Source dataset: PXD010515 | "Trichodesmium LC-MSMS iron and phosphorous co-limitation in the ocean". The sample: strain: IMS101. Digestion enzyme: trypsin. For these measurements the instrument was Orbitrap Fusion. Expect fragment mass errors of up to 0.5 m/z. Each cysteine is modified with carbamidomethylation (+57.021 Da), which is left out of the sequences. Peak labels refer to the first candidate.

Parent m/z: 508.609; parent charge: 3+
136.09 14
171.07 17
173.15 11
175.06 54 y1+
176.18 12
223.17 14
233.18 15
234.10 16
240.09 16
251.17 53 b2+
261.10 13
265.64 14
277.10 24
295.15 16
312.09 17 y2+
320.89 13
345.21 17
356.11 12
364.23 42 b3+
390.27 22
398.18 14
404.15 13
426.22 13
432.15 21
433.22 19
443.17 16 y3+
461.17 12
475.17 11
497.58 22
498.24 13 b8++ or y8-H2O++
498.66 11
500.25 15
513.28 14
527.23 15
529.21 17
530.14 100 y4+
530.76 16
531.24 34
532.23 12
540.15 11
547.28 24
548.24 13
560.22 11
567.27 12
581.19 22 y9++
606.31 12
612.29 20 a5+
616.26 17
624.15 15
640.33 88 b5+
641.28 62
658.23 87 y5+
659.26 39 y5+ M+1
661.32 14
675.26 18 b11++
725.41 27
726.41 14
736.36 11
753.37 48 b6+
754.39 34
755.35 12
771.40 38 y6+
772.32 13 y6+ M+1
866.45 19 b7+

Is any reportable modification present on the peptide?
Modifications to report: none.

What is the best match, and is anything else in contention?
LHLFELLQSMHR
Confidence in the match: 99%
Runners-up: none in contention

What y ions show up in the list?
y1, y2, y3, y4, y5, y6 and y9.

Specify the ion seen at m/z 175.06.
m/z: 175.06 | Ion: y1+ | Description: the last residue (R), charge 1+

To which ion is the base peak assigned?
The annotation at m/z 530.14 is y4+, which stands for the last 4 residues (SMHR), charge 1+.